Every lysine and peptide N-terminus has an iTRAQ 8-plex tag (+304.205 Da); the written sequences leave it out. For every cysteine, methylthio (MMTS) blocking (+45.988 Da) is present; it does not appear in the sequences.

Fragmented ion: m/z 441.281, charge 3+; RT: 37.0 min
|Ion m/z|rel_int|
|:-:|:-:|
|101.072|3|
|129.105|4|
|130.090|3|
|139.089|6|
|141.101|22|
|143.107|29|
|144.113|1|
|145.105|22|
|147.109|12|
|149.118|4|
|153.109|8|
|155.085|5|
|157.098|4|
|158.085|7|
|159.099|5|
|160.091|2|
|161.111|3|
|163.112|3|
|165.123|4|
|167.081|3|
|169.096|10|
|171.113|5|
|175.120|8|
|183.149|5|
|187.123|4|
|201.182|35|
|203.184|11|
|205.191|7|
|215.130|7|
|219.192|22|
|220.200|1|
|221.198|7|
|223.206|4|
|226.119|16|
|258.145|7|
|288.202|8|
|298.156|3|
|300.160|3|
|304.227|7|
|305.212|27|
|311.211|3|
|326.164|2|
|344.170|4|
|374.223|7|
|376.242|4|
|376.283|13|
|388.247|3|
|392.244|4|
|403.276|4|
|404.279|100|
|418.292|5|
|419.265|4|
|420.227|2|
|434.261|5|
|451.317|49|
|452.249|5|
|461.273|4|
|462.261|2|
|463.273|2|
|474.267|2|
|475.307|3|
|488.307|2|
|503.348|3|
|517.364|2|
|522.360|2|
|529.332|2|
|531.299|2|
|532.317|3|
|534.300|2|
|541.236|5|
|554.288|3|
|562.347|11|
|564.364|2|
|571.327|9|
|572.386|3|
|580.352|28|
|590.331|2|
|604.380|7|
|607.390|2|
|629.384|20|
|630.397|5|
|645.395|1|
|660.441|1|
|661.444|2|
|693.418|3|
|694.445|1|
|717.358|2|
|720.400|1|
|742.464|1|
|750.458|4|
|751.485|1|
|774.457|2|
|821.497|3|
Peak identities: 404.279: b1 | 451.317: y1 | 580.352: y2 | 629.384: b4 | 376.283: a1 | 562.347: y2-H2O | 750.458: y4 | 821.497: y5 | 742.464: b5
Match: VPAGLEK (confidence 0.99)
Modifications: only the fixed ones
Molecular formula: C46[13C]14H104N14[15N]2O16
Theoretical neutral mass: 1320.8227 Da
Share of listed intensity explained: 32%
Bond coverage: 6 of 6
Measured neutral mass: 1320.821 Da
Residues the ladder does not order: none

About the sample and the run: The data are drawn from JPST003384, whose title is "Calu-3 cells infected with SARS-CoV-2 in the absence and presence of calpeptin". Material from Homo sapiens was analysed. The study examines how the proteome of the human lung adenocarcinoma cell line Calu-3 changes on SARS-CoV-2 infection. Infection was done with and without calpeptin, a cysteine protease inhibitor that acts on the viral protease Mpro and on host cathepsin L and calpain. Each sample was fractionated, apparently by cation exchange, and the fractions were analysed by LC-MS/MS. Recorded for this sample: strain: Calu-3; material: cells. Proteolytic enzyme: trypsin. Note that the instrument was TripleTOF 5600.